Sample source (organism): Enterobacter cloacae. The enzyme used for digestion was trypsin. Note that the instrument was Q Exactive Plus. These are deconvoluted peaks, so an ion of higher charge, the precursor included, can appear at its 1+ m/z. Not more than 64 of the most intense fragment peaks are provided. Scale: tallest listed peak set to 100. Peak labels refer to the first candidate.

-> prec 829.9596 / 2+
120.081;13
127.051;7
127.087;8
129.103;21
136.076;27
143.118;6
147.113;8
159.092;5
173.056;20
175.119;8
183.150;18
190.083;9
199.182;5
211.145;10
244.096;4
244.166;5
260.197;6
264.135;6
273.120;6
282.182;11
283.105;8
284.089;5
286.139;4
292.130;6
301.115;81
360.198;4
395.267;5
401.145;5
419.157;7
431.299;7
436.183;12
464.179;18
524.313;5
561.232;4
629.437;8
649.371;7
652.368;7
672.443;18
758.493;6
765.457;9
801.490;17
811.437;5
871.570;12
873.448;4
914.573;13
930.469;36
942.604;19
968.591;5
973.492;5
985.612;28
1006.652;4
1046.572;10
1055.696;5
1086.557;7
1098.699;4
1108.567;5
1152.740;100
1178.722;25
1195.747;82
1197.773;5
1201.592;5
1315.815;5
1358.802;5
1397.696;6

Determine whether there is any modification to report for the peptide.
Yes, carbamylation on K13.

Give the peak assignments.
- 147.11: y1
- 260.20: y2
- 431.30: y3
- 672.44: y6
- 801.49: y7
- 914.57: y8
- 985.61: y9
- 1098.70: y10
- 1195.75: y11
- 1358.80: y12
- 173.06: b2
- 301.12: b3
- 464.18: b4
- 561.23: b5
- 129.10: y1-H2O
- 1178.72: y11-NH3
- 283.11: b3-H2O
- 284.09: b3-NH3
- 273.12: a3
- 436.18: a4
- 183.15: int(PI-CO)
- 211.15: int(PI)
- 244.10: int(DQ)
- 264.14: int(QY-CO)
- 282.18: int(PIA)
- 292.13: int(QY)
- 395.27: int(PIAL)
- 524.31: int(PIALE)
- 136.08: Y immonium

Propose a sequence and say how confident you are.
GDQYPIALEGALK[Carbamyl]LK
Match probability: 90%
Also possible: none found